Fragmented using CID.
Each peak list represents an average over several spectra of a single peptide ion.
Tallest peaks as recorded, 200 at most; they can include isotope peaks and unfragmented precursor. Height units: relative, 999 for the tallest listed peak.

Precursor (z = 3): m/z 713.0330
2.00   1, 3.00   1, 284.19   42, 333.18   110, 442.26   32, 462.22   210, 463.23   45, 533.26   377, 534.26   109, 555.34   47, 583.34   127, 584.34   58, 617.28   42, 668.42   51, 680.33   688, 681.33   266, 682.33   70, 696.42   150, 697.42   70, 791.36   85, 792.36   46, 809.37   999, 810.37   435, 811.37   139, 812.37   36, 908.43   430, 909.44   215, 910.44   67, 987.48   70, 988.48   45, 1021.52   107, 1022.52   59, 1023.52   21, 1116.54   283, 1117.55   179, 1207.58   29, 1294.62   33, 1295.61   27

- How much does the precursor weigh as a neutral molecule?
  (m/z − 1.00728) × 3 = 2136.077 Da.

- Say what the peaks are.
  m/z 284.19: b3
m/z 333.18: y3
m/z 462.22: y4
m/z 463.23: y4 iso1
m/z 533.26: y5
m/z 534.26: y5 iso1
m/z 555.34: a6
m/z 583.34: b6
m/z 584.34: b6 iso1
m/z 668.42: a7
m/z 680.33: y6
m/z 681.33: y6 iso1
m/z 682.33: y6 iso2
m/z 696.42: b7
m/z 697.42: b7 iso1
m/z 791.36: y7-H2O
m/z 792.36: y7-H2O iso1
m/z 809.37: y7
m/z 810.37: y7 iso1
m/z 811.37: y7 iso2
m/z 812.37: y7 iso3
m/z 908.43: y8
m/z 909.44: y8 iso1
m/z 910.44: y8 iso2
m/z 1021.52: y9
m/z 1022.52: y9 iso1
m/z 1023.52: y9 iso2
m/z 1116.54: b11
m/z 1117.55: b11 iso1
m/z 1207.58: y11
m/z 1294.62: y12
m/z 1295.61: y12 iso1

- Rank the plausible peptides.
  IIGLGEIM(ox)SGELVEFAEGTR
Estimated confidence: 0.99
Close rivals: none close

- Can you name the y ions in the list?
  y3, y4, y5, y6, y7, y8, y9, y11 and y12.

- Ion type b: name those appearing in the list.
  b3, b6, b7 and b11.